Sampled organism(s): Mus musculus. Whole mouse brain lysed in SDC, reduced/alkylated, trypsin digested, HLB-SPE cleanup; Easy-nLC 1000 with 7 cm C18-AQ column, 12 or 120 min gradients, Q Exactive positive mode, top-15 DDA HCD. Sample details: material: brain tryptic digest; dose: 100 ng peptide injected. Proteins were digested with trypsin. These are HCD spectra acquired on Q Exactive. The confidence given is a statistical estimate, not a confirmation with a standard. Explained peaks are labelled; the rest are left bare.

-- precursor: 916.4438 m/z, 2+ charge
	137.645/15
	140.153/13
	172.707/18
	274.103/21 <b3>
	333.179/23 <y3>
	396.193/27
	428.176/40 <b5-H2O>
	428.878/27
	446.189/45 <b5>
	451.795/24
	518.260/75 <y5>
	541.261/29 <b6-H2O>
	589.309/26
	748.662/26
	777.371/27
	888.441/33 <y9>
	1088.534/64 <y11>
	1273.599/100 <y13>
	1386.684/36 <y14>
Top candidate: SGETALGQAEEAAVGQADK
Confidence: 0.90
Other contenders: none in contention
Mods: none
Molecular formula: C74H122N22O32
Theoretical neutral mass: 1830.8595 Da
Error: +7.4 ppm
Intensity explained: 70%
Bonds covered: 7 of 18
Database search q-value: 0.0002